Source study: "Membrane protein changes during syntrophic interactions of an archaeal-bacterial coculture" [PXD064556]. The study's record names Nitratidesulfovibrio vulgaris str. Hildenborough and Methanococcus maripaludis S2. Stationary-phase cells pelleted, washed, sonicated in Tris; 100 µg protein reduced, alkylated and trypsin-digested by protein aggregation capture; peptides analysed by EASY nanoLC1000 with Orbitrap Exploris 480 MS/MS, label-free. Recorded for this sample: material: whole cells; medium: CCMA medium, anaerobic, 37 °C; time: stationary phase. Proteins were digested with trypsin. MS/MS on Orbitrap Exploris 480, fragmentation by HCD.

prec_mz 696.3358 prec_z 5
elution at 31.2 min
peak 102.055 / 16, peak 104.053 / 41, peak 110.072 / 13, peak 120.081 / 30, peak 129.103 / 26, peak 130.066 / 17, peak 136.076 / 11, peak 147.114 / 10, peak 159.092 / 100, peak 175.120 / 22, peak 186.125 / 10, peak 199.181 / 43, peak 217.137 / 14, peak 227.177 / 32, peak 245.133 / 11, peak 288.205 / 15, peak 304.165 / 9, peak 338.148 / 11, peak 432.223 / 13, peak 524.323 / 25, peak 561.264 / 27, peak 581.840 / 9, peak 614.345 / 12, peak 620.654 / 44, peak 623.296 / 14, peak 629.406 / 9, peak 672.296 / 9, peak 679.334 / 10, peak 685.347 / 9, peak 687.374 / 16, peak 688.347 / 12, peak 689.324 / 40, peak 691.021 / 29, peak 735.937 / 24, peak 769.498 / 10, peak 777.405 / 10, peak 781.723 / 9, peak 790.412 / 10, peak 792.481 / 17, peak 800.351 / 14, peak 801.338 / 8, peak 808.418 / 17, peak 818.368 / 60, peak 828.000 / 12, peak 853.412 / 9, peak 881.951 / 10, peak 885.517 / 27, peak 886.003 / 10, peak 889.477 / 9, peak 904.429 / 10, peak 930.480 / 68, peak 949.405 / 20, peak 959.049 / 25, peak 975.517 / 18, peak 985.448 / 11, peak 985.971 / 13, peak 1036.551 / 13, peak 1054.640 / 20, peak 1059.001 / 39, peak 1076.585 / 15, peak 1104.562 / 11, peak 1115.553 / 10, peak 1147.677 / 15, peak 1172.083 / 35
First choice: ILFYTGVSHKIGEVHDGAATMDWMEQEQER (90%)
Modified residues: none
Monoisotopic mass: 3476.6129 Da
Error: +8.5 ppm
Explained intensity: 43%
Cleavages seen: 9 of 29
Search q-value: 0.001
Protein's organism: Nitratidesulfovibrio vulgaris
Measured neutral mass: 3476.643 Da
Fragment matches:
* 102.055 = immonium E
* 104.053 = immonium M
* 110.072 = immonium H
* 120.081 = immonium F
* 136.076 = immonium Y
* 159.092 = immonium W
* 175.120 = y1+
* 199.181 = a2+
* 227.177 = b2+
* 304.165 = y2+
* 432.223 = y3+
* 561.264 = y4+
* 672.296 = y5-NH3+
* 689.324 = y5+
* 781.723 = b22+++
* 800.351 = y6-H2O+
* 801.338 = y6-NH3+
* 818.368 = y6+
* 949.405 = y7+
* 1172.083 = b22++